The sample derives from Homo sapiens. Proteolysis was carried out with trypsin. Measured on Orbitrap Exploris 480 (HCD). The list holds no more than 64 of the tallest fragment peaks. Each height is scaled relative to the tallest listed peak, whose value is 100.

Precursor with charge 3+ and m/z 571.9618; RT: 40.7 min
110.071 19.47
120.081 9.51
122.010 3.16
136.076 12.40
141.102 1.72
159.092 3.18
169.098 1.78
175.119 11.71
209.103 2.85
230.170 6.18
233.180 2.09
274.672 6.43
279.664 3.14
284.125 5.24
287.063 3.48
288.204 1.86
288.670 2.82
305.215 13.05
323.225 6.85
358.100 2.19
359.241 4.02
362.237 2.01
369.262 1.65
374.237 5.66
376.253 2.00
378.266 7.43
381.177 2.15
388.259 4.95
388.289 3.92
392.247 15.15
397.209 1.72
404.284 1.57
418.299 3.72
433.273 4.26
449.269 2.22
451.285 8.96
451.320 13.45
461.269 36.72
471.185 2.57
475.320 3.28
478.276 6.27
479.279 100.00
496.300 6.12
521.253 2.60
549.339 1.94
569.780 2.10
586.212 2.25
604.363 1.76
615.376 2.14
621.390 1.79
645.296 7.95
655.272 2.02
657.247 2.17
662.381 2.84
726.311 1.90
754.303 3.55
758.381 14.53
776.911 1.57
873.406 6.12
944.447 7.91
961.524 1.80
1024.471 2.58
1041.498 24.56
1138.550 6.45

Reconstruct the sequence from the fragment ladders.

The neutral mass of the precursor (m/z 571.9618, 3+) is 1712.864 Da.

Beginning at water plus a proton (19.018), read the y ions from the C-terminus:
y1 175.119: +156.101 = R
y2 288.204: +113.085 = L/I
y3 359.241: +71.037 = A
y4 496.300: +137.059 = H
y5 645.296: +148.996 = C(+45.99)
y6 758.381: +113.085 = L/I
y7 873.406: +115.025 = D
y8 944.447: +71.041 = A
y9 1041.498: +97.051 = P
y10 1138.550: +97.052 = P
Last y ion to whole peptide (MH+): 575.32 = a gap consistent with D + R, after taking off the terminal +304.21

The b ions, taken from the N-terminus, build up from a proton (1.007):
b1 392.247: +391.240 = S with the terminal +304.21
b2 479.279: +87.032 = S

Across the two ladders, b 479.279 to the complement of y 1138.550: 97.05 = P

The peptide in the match is [+304.2071]-SSPPPADLC[+45.9877]HALR, at 1712.866 Da by calculation. The steps do not tell L from I, so the letters chosen there are not shown by the ladders.

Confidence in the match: 99%
Peaks accounted for: 110.071 (imm(H)) | 141.102 (int(PA-CO)) | 169.098 (int(PA)) | 175.119 (y1) | 209.103 (int(HA)) | 284.125 (int(PAD)) | 287.063 (int(C[+45.9877]H)) | 288.204 (y2) | 305.215 (intact tag) | 358.100 (int(C[+45.9877]HA)) | 359.241 (y3) | 381.177 (int(PPAD)) | 392.247 (b1) | 397.209 (int(PADL)) | 451.285 (a2) | 461.269 (b2-H2O) | 471.185 (int(LC[+45.9877]HA)) | 479.279 (b2) | 496.300 (y4) | 521.253 (y9++) | 569.780 (y10++) | 645.296 (y5) | 758.381 (y6) | 873.406 (y7) | 944.447 (y8) | 1024.471 (y9-NH3) | 1041.498 (y9) | 1138.550 (y10)